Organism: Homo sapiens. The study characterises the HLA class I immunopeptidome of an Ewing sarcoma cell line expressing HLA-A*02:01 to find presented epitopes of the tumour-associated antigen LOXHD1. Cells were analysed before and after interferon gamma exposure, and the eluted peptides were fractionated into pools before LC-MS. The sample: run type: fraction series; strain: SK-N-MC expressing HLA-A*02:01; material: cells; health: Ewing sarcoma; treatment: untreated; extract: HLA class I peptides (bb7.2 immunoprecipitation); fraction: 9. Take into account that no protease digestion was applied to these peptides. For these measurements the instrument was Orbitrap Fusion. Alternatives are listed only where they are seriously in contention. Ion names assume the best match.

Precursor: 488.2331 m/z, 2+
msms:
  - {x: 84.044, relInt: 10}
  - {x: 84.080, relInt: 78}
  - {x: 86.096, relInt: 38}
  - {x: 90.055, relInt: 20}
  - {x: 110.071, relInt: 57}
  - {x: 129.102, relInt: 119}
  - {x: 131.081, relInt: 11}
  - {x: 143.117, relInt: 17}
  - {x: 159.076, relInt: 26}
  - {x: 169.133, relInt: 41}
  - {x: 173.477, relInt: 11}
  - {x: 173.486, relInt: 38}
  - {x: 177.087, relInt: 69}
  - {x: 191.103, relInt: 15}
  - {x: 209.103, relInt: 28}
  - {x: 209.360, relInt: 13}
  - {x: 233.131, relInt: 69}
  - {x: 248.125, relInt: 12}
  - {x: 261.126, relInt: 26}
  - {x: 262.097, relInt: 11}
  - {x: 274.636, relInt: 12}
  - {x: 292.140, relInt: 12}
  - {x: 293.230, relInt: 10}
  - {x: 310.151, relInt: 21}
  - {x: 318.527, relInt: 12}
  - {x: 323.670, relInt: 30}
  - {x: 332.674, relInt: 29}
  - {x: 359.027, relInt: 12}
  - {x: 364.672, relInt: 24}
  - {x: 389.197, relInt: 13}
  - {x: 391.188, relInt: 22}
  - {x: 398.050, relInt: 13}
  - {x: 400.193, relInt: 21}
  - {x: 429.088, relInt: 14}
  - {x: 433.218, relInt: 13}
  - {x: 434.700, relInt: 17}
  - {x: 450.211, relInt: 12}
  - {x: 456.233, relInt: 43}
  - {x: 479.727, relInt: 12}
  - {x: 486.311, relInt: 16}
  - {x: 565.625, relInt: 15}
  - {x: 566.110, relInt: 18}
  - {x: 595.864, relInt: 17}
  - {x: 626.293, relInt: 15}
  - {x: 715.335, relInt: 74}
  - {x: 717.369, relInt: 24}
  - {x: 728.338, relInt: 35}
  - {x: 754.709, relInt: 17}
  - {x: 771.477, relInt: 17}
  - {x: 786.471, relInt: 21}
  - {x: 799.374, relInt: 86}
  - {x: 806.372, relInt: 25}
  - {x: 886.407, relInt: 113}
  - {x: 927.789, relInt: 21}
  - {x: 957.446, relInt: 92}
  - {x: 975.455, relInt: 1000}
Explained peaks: 86.096 = immonium L/I, 90.055 = y1, 110.071 = immonium H, 159.076 = y2-H2O, 177.087 = y2, 233.131 = a2, 248.125 = y3, 261.126 = b2, 292.140 = int ATH-H2O, 310.151 = int ATH, 364.672 = b7++, 391.188 = b8-H2O++, 400.193 = b8++, 434.700 = b9-H2O++, 456.233 = precursor-CH4SO++, 626.293 = y7-H2O, 715.335 = y8, 728.338 = b7, 799.374 = b8, 886.407 = b9, 975.455 = precursor
Possible sequences:
#1 M[+15.9949]LATHASASA	0.99
PTMs: oxidation on M1
Molecular formula: C39H66N12O15S
Monoisotopic mass: 974.4491 Da
Error: +2.6 ppm
Bonds covered: 4 of 9
Source protein: Forkhead box protein K2 (FOXK2, Q01167)
Location: 603-612
Protein's organism: Homo sapiens
Precursor neutral mass: 974.452 Da
Order taken from the database: M1-L2, A3-S7